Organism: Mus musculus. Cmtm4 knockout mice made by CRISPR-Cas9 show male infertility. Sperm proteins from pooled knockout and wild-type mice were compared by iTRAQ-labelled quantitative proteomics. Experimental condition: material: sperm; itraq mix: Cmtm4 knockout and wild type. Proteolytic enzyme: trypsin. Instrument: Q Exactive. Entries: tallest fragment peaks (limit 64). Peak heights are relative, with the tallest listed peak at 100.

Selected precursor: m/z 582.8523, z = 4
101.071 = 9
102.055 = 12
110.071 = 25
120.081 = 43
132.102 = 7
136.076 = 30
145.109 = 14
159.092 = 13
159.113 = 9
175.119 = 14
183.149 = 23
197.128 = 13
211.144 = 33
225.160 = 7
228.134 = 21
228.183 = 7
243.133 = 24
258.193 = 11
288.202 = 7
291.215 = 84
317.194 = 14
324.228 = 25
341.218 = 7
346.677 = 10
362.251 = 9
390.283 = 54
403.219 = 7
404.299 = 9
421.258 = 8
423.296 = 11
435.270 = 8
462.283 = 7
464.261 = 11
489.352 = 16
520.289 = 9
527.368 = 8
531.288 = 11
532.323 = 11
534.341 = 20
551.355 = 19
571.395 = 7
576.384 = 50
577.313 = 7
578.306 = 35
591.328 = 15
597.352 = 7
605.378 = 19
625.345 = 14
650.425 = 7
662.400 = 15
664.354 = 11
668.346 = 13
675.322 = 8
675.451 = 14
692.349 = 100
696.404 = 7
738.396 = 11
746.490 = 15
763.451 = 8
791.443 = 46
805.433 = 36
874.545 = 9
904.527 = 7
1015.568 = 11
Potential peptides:
1) (itraq4)-ATFNNLPLLVQVQAVSVVK(itraq4) [99%]
Molecular formula: C102[13C]6H182N26[15N]2O28
Intensity explained: 59%
Cleavages seen: 13 of 18
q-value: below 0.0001
From protein: Prominin-2 (Prom2, Q3UUY6)
Organism: Mus musculus
Neutral mass: 2327.380 Da
Order not fixed by the main ion series: A1-T2, P7-L8, L9-V12
Ions assigned:
101.071 = 9 imm. Q
102.055 = 12 ?
110.071 = 25 ?
120.081 = 43 imm. F
132.102 = 7 ?
136.076 = 30 ?
145.109 = 14 tag ion
159.092 = 13 ?
159.113 = 9 ?
175.119 = 14 ?
183.149 = 23 int LP-CO
197.128 = 13 ?
211.144 = 33 int LP
225.160 = 7 ?
228.134 = 21 int NL
228.183 = 7 ?
243.133 = 24 ?
258.193 = 11 ?
288.202 = 7 ?
291.215 = 84 y1
317.194 = 14 b2
324.228 = 25 int LPL
341.218 = 7 int LVQ
346.677 = 10 ?
362.251 = 9 ?
390.283 = 54 y2
403.219 = 7 ?
404.299 = 9 ?
421.258 = 8 ?
423.296 = 11 int PLLV
435.270 = 8 ?
462.283 = 7 ?
464.261 = 11 b3
489.352 = 16 y3
520.289 = 9 ?
527.368 = 8 ?
531.288 = 11 ?
532.323 = 11 ?
534.341 = 20 ?
551.355 = 19 int PLLVQ
571.395 = 7 ?
576.384 = 50 y4
577.313 = 7 ?
578.306 = 35 b4
591.328 = 15 ?
597.352 = 7 ?
605.378 = 19 ?
625.345 = 14 ?
650.425 = 7 int PLLVQV
662.400 = 15 ?
664.354 = 11 a5
668.346 = 13 ?
675.322 = 8 b5-NH3
675.451 = 14 y5
692.349 = 100 b5
696.404 = 7 ?
738.396 = 11 ?
746.490 = 15 y6
763.451 = 8 ?
791.443 = 46 ?
805.433 = 36 b6
874.545 = 9 y7
904.527 = 7 ?
1015.568 = 11 b8